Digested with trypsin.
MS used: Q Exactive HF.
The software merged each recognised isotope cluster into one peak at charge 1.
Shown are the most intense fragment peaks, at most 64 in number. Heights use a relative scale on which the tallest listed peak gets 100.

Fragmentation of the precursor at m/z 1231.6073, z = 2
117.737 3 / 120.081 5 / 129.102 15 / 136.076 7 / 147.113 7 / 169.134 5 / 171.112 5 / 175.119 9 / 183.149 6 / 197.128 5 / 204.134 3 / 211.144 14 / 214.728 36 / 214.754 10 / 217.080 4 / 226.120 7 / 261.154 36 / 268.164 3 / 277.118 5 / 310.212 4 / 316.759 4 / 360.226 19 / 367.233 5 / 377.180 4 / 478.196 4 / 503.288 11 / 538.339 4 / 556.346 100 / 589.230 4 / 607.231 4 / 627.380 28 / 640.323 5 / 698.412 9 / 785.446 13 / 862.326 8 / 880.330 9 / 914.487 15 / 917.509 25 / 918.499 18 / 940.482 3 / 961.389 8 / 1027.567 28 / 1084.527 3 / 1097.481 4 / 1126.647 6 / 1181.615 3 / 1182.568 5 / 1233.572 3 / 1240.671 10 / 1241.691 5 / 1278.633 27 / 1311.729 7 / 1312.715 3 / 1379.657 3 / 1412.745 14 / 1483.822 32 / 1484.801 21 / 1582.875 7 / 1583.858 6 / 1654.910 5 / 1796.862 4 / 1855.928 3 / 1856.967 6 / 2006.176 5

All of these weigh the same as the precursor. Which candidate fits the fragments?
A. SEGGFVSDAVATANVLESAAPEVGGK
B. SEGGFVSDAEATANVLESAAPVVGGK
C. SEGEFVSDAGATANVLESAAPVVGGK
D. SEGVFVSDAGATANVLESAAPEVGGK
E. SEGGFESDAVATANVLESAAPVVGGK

Answer: E
Count the b and y ions that match: 6 for A, 16 for B, 15 for C, 5 for D and 19 for E.

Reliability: 99%
Fragment matches: F immonium = 120.08; y1-H2O+ = 129.10; y1+ = 147.11; int(PV-CO) = 169.13; int(AV) = 171.11; int(PV) = 197.13; y2+ = 204.13; b2+ = 217.08; y3+ = 261.15; int(APV) = 268.16; int(FE) = 277.12; y4+ = 360.23; int(APVV) = 367.23; b5+ = 478.20; y6+ = 556.35; b6-H2O+ = 589.23; b6+ = 607.23; y7+ = 627.38; y8+ = 698.41; y9+ = 785.45; b9-H2O+ = 862.33; b9+ = 880.33; y10+ = 914.49; b10-H2O+ = 961.39; y11+ = 1027.57; y12+ = 1126.65; y13+ = 1240.67; y14+ = 1311.73; y16+ = 1483.82; y17+ = 1582.88